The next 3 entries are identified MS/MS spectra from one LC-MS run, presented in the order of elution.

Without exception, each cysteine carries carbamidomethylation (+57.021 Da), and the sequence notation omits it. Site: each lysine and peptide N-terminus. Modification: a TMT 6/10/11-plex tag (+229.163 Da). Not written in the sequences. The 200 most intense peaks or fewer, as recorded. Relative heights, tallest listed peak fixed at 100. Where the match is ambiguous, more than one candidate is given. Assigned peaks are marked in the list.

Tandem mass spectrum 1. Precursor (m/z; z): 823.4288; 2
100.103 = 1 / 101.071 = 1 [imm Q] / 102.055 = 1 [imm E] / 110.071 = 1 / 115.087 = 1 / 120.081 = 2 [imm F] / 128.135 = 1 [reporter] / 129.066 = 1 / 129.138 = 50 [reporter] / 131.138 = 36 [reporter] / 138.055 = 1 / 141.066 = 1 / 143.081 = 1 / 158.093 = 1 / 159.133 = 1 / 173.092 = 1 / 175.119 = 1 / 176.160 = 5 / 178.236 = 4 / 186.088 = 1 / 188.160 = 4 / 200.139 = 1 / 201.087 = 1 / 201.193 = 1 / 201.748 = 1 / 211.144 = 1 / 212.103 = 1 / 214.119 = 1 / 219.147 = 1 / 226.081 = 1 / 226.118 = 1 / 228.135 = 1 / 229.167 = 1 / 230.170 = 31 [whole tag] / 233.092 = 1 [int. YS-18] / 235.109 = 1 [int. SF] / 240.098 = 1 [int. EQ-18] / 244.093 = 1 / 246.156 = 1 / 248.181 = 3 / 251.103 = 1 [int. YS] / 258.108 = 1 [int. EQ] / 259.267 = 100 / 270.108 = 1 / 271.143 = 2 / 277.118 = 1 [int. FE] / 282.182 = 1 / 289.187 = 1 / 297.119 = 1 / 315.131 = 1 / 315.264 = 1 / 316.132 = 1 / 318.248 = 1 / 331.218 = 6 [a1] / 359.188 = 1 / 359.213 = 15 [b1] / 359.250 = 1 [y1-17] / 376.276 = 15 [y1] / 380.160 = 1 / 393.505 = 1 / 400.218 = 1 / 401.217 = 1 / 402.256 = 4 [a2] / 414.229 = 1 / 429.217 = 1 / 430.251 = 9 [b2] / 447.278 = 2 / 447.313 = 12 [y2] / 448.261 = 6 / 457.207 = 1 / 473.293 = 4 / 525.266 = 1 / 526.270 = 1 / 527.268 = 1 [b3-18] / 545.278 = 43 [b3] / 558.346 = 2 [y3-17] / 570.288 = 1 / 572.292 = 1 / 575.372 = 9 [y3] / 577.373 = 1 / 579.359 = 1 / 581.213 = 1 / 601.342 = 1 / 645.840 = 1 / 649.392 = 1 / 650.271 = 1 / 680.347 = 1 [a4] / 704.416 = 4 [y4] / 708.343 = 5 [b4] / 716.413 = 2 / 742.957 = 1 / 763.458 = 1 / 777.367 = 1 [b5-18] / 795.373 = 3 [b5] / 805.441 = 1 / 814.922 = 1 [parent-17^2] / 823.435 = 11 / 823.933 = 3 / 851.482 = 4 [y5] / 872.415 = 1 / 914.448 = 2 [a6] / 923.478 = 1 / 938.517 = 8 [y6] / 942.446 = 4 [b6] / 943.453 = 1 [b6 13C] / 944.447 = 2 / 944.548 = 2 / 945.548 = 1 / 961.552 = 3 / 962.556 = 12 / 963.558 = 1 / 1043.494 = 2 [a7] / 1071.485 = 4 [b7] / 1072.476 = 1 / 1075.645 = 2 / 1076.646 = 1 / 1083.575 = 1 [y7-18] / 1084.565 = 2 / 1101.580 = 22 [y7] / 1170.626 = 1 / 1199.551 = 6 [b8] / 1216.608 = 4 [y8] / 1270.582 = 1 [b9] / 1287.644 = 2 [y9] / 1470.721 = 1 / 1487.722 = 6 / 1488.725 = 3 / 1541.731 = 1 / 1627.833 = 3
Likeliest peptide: EAN[+0.9840]YSFEQAK
P(correct): 99%

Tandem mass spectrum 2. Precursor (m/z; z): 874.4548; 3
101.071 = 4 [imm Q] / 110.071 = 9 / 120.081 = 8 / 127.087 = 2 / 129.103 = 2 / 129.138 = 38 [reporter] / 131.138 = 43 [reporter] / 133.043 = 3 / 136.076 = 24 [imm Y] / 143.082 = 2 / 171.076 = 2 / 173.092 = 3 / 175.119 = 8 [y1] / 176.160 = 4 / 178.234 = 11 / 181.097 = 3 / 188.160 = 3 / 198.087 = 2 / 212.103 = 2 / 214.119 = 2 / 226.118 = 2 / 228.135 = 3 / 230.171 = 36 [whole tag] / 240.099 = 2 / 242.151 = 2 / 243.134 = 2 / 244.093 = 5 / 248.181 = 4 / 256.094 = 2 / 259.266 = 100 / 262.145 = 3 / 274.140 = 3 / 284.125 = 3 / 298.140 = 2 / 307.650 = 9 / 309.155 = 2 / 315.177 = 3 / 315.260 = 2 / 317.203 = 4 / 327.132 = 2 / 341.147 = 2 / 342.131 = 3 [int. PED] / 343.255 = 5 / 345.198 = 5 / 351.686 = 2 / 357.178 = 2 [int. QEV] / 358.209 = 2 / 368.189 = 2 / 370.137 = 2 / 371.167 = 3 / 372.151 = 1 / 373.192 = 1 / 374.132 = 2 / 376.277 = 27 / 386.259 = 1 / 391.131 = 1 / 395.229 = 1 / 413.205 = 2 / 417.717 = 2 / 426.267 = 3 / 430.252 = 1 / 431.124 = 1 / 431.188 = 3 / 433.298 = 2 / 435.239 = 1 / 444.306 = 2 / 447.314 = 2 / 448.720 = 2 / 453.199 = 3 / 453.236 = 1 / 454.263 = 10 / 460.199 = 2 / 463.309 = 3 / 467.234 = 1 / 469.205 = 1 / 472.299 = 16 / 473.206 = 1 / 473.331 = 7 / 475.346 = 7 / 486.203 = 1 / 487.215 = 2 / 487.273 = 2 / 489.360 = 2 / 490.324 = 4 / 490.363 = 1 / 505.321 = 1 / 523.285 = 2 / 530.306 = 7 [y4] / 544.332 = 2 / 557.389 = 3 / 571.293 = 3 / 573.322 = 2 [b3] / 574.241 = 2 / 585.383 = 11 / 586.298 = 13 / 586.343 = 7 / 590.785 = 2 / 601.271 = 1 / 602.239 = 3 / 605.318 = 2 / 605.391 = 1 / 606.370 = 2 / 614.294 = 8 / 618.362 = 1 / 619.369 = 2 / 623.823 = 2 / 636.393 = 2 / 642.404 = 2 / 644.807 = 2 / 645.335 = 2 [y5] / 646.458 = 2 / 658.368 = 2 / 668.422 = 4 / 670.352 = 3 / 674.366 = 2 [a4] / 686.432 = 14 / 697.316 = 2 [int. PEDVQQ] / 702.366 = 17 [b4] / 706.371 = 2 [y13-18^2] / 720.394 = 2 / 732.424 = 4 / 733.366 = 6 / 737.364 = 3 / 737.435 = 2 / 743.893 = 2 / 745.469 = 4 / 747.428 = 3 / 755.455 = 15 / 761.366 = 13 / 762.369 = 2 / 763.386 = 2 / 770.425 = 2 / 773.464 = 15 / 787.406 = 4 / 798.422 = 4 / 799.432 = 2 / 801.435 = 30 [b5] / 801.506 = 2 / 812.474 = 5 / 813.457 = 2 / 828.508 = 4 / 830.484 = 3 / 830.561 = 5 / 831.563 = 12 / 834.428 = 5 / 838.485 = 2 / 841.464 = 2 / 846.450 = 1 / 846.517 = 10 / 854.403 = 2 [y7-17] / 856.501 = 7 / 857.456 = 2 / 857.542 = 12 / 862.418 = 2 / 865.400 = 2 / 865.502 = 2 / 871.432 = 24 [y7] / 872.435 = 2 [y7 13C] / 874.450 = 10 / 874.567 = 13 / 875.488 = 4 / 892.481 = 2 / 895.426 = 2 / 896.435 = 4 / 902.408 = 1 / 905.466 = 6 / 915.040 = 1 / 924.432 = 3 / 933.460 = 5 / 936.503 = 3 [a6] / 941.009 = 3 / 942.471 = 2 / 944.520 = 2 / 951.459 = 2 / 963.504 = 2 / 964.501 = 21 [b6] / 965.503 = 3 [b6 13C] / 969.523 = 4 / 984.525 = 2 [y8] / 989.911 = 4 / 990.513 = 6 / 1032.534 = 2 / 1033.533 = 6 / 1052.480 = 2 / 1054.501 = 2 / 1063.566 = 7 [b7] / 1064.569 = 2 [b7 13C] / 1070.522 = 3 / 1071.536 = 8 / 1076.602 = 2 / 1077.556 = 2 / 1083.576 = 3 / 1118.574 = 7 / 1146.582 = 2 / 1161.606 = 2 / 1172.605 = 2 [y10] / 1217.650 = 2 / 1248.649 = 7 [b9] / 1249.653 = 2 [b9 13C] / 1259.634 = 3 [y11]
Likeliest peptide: NTQEVYVQGLSTSLPEDVQQR selected as M+1
P(correct): 99%

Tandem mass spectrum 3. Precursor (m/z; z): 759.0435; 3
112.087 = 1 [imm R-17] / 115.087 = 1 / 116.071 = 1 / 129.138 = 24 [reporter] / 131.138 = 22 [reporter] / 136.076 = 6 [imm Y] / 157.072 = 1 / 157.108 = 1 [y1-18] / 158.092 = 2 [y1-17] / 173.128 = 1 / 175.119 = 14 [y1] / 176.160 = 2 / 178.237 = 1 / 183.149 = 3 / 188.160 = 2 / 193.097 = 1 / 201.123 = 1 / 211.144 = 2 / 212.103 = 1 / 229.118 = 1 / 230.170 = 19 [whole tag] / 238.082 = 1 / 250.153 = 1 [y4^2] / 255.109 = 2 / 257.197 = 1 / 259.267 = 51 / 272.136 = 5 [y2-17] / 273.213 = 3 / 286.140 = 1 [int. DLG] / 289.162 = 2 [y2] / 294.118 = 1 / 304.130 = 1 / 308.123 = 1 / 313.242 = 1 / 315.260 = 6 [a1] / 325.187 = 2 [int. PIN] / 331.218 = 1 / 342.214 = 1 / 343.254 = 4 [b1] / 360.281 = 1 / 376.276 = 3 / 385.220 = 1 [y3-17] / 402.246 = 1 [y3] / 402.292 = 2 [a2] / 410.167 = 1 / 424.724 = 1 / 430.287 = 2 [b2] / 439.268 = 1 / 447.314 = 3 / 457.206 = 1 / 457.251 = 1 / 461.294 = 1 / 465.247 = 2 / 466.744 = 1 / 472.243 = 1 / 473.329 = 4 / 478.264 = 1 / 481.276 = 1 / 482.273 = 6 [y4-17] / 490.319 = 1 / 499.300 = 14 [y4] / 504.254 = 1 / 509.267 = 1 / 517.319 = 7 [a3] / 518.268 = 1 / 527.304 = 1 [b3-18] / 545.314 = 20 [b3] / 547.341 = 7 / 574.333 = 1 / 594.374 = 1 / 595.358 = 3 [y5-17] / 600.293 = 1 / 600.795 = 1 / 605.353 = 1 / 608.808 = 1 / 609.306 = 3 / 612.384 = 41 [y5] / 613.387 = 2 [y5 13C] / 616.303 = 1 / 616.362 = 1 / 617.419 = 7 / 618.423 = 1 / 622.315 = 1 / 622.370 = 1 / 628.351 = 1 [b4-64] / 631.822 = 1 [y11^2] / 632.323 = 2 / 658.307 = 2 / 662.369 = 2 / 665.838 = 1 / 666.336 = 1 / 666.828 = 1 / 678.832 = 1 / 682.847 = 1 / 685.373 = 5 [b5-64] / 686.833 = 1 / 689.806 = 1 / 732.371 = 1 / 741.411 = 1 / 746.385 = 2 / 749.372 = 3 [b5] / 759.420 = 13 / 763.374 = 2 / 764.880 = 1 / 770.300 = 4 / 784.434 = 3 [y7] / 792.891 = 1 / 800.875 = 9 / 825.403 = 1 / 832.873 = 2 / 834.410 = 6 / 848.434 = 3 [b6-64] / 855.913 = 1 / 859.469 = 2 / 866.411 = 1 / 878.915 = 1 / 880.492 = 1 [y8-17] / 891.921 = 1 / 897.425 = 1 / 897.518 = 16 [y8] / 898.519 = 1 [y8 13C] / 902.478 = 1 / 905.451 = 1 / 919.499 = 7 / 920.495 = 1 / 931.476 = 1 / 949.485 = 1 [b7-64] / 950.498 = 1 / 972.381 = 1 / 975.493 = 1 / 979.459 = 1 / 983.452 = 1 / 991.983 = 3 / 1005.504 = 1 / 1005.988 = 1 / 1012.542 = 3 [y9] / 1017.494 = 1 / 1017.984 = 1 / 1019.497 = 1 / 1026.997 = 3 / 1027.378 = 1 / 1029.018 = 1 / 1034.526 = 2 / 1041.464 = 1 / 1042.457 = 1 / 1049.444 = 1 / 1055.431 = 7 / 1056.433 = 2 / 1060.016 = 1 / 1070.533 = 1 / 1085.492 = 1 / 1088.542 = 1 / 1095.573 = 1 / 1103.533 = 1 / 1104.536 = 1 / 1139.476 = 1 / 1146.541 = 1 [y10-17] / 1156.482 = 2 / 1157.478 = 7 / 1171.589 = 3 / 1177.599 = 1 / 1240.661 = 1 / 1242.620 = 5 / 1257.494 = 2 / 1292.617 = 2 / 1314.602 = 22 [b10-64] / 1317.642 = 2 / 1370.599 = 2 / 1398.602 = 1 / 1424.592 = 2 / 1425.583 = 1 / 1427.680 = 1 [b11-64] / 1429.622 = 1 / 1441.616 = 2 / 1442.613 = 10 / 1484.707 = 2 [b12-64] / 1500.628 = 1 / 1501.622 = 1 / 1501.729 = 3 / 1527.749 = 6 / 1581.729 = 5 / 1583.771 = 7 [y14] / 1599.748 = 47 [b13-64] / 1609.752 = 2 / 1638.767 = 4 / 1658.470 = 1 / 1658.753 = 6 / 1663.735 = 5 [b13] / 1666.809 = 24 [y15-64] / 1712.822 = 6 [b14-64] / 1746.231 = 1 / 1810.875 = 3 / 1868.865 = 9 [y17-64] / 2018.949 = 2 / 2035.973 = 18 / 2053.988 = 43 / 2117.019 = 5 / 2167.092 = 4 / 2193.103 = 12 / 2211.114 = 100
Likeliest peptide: LSDM[+15.9949]GYTVEDLGDIPINR plus a sodium ion in place of a proton (+21.982 Da), site not determined
P(correct): 90%

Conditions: The sample was sourced from Bacillus subtilis PY79. Experimental condition: strain: PY79; material: mature spores; extract: high pH reversed-phase peptide fraction; fraction: 2. Enzyme used for proteolysis: trypsin. The mass spectrometer was Orbitrap Fusion.